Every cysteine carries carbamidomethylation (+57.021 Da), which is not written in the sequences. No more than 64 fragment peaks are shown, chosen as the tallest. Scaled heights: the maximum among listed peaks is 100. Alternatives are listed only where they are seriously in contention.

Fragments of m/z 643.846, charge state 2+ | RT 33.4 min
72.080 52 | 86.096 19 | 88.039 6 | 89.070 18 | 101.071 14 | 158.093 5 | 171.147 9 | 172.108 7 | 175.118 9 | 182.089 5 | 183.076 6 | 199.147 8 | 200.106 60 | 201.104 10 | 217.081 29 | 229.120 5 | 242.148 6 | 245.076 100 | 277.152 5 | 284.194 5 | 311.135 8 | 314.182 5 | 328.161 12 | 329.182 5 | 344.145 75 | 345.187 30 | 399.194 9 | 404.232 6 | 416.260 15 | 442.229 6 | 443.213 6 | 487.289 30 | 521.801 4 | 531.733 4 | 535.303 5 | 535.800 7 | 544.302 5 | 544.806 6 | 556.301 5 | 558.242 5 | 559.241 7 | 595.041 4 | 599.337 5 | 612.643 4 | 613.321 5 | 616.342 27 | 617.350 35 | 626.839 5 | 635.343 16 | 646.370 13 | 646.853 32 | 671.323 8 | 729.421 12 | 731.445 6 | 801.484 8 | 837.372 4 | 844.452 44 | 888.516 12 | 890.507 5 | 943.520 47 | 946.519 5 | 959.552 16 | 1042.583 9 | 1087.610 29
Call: AQQASALTLLDR (fairly confident)
Matched intensity: 31%; Bond coverage: 6 of 11; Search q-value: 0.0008
Peak labels: 86.096 -> imm(L/I); 88.039 -> imm(D); 101.071 -> imm(Q); 158.093 -> y1-NH3; 172.108 -> a2; 175.118 -> y1; 182.089 -> b2-H2O; 183.076 -> b2-NH3; 200.106 -> b2; 311.135 -> b3-NH3; 328.161 -> b3; 399.194 -> b4; 535.303 -> y10-H2O²⁺; 535.800 -> y10-NH3²⁺; 544.302 -> y10²⁺; 544.806 -> y10²⁺ 13C; 599.337 -> y11-H2O²⁺; 617.350 -> y5; 635.343 -> parent-NH3²⁺; 801.484 -> y7; 888.516 -> y8; 959.552 -> y9; 1087.610 -> y10

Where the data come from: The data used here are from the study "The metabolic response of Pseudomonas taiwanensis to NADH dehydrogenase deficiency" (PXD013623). The sample originates from Pseudomonas taiwanensis. Experimental condition: strain: VLB120; material: cells. For digestion, trypsin was used. Data acquired on 6550 iFunnel Q-TOF LC/MS.